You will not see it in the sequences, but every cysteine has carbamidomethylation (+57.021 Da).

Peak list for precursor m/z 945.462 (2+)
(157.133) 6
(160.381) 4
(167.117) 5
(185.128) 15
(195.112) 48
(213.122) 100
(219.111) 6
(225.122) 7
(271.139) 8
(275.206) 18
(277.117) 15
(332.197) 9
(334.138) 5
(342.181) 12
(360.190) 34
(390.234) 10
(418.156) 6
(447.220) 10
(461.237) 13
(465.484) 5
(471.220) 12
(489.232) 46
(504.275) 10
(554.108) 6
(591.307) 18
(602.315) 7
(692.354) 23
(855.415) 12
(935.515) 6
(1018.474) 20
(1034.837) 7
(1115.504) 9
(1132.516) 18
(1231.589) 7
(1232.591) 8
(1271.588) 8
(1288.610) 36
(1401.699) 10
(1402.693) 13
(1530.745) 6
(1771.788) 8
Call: (ac)-IGFELGVNYYTSNDKK
Confidence: 85%
Other possibilities: other, probability 15%
PTMs: acetylation on the N-terminus
Formula: C86H128N20O28
Calculated mass: 1888.9207 Da
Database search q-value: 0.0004
Protein match: Outer membrane protein beta-barrel domain-containing protein (Fjoh_1311, A5FKD0)
Position in protein: 93-108
Measured neutral mass: 1888.909 Da
Residues the ladder does not order: I1-G2
Matched peaks: 185.128 (a2), 195.112 (b2-18), 213.122 (b2), 271.139 (int(GVN)), 275.206 (y2), 277.117 (int(FE)), 332.197 (a3), 334.138 (int(GFE)), 342.181 (b3-18), 360.190 (b3), 390.234 (y3), 418.156 (int(TSND)), 447.220 (int(GFEL)), 461.237 (a4), 471.220 (b4-18), 489.232 (b4), 504.275 (y4), 591.307 (y5), 602.315 (b5), 692.354 (y6), 855.415 (y7), 1018.474 (y8), 1115.504 (y9-17), 1132.516 (y9), 1231.589 (y10), 1232.591 (y10 isotope), 1271.588 (y11-17), 1288.610 (y11), 1401.699 (y12), 1402.693 (y12 isotope), 1530.745 (y13)

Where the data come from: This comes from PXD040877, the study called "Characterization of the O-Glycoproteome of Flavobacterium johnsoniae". This one is from Flavobacterium johnsoniae UW101. Sample conditions: strain: UW101; material: soluble fraction; extract: SDS-PAGE gel bands, trypsin digest. Protease used: trypsin. The instrument used was Orbitrap Fusion Lumos.